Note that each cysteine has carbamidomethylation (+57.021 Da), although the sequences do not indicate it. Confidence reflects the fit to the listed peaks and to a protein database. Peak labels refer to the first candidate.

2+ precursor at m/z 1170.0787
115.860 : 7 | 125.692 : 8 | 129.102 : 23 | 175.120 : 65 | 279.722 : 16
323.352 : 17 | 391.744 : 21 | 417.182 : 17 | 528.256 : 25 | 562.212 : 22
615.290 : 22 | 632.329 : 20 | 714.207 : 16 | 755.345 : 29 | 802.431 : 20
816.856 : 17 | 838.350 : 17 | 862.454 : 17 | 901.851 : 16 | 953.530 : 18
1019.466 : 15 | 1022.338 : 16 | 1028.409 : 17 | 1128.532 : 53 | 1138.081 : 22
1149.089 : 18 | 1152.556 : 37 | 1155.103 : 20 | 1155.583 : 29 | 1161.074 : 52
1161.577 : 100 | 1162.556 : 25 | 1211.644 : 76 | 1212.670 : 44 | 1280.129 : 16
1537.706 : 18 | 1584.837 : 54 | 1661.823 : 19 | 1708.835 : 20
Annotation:
175.120 y1 +R
632.329 y5
802.431 y7 +GL
1211.644 y11
1584.837 y14 +PFE
755.345 b6
1128.532 b9 +PFE
528.256 y4-NH3
615.290 y5-NH3
862.454 y15-NH3(2+)
1161.074 precursor-H2O(2+)
1161.577 precursor-NH3(2+)
ID: SFSNYRPFEPQALGLSPSWR - low, 60%
Measured neutral mass: 2338.143 Da

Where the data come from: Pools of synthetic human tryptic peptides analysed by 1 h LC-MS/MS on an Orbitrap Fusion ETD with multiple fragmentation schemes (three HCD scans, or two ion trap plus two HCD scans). The sample: run type: standard. Fragmentation mode: HCD. Sample: chemically synthesised peptides.